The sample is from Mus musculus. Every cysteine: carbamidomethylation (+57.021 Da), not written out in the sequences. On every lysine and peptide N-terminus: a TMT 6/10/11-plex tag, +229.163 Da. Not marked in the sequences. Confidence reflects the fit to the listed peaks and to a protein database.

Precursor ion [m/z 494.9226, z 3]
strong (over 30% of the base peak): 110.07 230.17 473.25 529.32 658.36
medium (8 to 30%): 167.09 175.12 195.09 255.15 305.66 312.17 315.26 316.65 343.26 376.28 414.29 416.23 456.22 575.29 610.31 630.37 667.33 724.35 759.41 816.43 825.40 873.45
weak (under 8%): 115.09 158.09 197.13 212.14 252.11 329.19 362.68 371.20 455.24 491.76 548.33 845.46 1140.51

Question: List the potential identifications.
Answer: IAN[Deamidated]ETGGHGSGPR - secure, 99%

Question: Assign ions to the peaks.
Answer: 175.12 (y1), 329.19 (y3), 416.23 (y4), 473.25 (y5), 610.31 (y6), 305.66 (y6^2+), 667.33 (y7), 724.35 (y8), 362.68 (y8^2+), 825.40 (y9), 1140.51 (y12), 343.26 (b1), 414.29 (b2), 529.32 (b3), 658.36 (b4), 759.41 (b5), 816.43 (b6), 873.45 (b7), 158.09 (y1-NH3), 255.15 (y2-NH3), 312.17 (y3-NH3), 455.24 (y5-H2O), 456.22 (y5-NH3), 315.26 (a1), 630.37 (a4), 845.46 (a7), 167.09 (internal GH-CO), 195.09 (internal GH), 252.11 (internal GGH), 110.07 (immonium H), 230.17 (whole tag)

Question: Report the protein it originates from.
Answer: Beta-glucuronidase (Gusb, P12265), residues 625 to 637.

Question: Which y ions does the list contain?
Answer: y1, y3, y4, y5, y6, y7, y8, y9 and y12.